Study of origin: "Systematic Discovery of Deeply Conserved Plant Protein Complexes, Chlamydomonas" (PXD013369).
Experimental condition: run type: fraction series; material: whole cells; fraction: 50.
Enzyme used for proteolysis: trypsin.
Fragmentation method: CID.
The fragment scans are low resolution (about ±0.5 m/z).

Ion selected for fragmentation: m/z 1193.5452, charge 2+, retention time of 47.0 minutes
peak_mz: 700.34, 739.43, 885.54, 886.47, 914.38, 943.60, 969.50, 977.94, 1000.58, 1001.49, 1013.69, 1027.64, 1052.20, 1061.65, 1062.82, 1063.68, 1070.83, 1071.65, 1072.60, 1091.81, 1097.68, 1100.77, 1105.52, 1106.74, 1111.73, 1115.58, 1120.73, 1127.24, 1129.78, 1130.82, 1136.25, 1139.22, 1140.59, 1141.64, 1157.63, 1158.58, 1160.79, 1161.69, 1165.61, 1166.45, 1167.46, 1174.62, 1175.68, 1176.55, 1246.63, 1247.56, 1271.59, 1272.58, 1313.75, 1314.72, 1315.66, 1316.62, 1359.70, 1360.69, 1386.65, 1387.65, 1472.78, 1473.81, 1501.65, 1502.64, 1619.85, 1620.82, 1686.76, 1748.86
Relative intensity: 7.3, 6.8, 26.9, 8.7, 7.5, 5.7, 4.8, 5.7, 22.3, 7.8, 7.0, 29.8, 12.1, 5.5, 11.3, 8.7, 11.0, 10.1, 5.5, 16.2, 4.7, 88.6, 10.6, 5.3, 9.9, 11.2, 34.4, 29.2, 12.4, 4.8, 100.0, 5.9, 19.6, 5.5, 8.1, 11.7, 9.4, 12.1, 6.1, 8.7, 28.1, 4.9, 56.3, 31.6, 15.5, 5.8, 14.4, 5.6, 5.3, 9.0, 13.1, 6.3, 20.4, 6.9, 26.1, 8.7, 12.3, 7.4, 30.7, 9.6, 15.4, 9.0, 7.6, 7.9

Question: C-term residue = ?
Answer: K, lysine.

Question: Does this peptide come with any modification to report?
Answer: Modified: yes (carbamidomethylation on C5).

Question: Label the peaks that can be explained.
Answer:
* 700.34 = y5
* 885.54 = y7 +GK
* 1000.58 = y8 +D
* 1115.58 = y9 +D
* 1246.63 = y10 +M
* 1359.70 = y11 +L
* 1472.78 = y12 +L
* 1619.85 = y13 +F
* 1748.86 = y14 +E
* 943.60 = y15^2 +H
* 1052.20 = y17^2 +GC(+57.02)
* 1100.77 = y18^2 +P
* 1136.25 = y19^2 +A
* 914.38 = b8
* 1027.64 = b9 +L
* 1140.59 = b10 +L
* 1271.59 = b11 +M
* 1386.65 = b12 +D
* 1501.65 = b13 +D
* 1686.76 = b15 +GK
* 1120.73 = b19^2
* 1097.68 = y9-18
* 1127.24 = y19-18^2
* 739.43 = a7
* 886.47 = y7 M+1
* 1001.49 = y8 M+1
* 1141.64 = b10 M+1
* 1247.56 = y10 M+1
* 1272.58 = b11 M+1
* 1360.69 = y11 M+1
* 1387.65 = b12 M+1
* 1473.81 = y12 M+1
* 1502.64 = b13 M+1
* 1620.82 = y13 M+1

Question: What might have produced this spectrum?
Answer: DAPGC(+57.02)HEFLLMDDGKWMHVK
Assignment confidence: confident, 99%
Other candidates: none

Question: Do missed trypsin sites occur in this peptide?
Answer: 1 in total, after K15.

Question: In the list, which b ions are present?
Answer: b8, b9, b10, b11, b12, b13, b15 and b19.

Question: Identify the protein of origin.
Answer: Sedoheptulose-1,7-bisphosphatase, chloroplastic (CSBP, P46284), residues 227 to 246; the same sequence is also encoded elsewhere (other genes: 2).